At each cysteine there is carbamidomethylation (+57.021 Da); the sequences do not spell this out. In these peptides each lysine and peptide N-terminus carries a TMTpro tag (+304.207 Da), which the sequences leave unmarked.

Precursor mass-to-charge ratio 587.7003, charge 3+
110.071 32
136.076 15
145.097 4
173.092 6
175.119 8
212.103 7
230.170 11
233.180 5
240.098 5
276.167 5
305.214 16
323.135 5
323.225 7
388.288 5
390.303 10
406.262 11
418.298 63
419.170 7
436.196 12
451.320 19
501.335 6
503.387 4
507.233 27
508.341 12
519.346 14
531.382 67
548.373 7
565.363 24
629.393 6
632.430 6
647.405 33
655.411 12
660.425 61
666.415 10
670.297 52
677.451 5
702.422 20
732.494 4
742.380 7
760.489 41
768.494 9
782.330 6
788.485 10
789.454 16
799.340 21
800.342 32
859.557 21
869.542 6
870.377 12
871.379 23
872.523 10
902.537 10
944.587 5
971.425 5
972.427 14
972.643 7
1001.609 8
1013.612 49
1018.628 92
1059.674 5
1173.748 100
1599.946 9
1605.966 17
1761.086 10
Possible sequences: {"ITQLVLSHNK": "very strong"}
Mods: only the fixed ones
Cleavages seen: 9 of 9
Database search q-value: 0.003
Taxon: Rattus norvegicus
Precursor neutral mass: 1760.079 Da
Specificity: one end was not made by the enzyme
Residues whose order the peaks leave open: none
Ions assigned: 418.298 [b1], 760.489 [b4], 647.405 [b3], 110.071 [immonium H], 565.363 [y2], 859.557 [b5], 702.422 [y3], 451.320 [y1], 789.454 [y4], 305.214 [intact tag], 519.346 [b2], 1761.086 [precursor], 902.537 [y5], 390.303 [a1], 1001.609 [y6], 972.643 [b6], 629.393 [b3-18], 501.335 [b2-18], 1059.674 [b7], 732.494 [a4]

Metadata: Derived from Rattus norvegicus. Conditions of this sample: material: hippocampus; time: young adult (8 weeks old at start); tmt mix: ethanol gavage and water gavage rats; fraction: 22. Digested with trypsin. Data acquired on Q Exactive HF.